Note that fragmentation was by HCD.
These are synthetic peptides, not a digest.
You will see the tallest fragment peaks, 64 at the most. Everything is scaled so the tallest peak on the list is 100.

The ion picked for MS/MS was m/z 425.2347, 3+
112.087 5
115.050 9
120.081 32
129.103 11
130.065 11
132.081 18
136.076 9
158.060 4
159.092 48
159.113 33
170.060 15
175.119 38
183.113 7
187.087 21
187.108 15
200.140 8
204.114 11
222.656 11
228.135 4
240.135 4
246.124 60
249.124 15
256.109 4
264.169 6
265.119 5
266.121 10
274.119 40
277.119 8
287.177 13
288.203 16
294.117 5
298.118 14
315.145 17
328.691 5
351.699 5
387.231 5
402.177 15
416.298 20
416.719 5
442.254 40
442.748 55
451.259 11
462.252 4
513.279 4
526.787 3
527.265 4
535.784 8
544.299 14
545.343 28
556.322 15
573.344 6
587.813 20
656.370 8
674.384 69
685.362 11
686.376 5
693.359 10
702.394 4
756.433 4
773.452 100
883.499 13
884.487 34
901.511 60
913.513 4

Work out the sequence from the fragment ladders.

Precursor m/z = 425.2347, charge = 3+, neutral mass = 1272.682 Da.

y ions, from the C-terminus, starting at water plus a proton (19.018):
y1 175.119: +156.101 = R
y2 288.203: +113.084 = L/I
y3 416.298: +128.095 = K
y4 545.343: +129.045 = E
y5 674.384: +129.041 = E
y6 773.452: +99.068 = V
y7 901.511: +128.059 = Q
From the last y ion to the whole peptide (MH+): 372.18 = maybe W + W

From these steps alone: [372.18 Da]QVEEKLR. Mass does not tell L from I, so L stands for either.

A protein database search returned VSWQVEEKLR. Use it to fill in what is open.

The gap of 372.18 is VSW, calculated 372.180.
The whole peptide comes to 1272.683 Da, against 1272.682 measured.

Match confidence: near certain, 99%
Marked peaks: 112.09 is imm. R-17, 159.09 is imm. W, 159.11 is a2, 175.12 is y1, 187.11 is b2, 200.14 is y3-17(2+), 228.14 is QV internal, 246.12 is SW-28 internal, 256.11 is SW-18 internal, 264.17 is y4-18(2+), 274.12 is SW internal, 288.20 is y2, 315.15 is WQ internal, 328.69 is y5-18(2+), 387.23 is y6(2+), 402.18 is SWQ internal, 416.30 is y3, 442.25 is y7-18(2+), 442.75 is y7-17(2+), 451.26 is y7(2+), 535.78 is y8-17(2+), 544.30 is y8(2+), 545.34 is y4, 587.81 is y9(2+), 656.37 is y5-18, 674.38 is y5, 756.43 is y6-17, 773.45 is y6, 883.50 is y7-18, 884.49 is y7-17, 901.51 is y7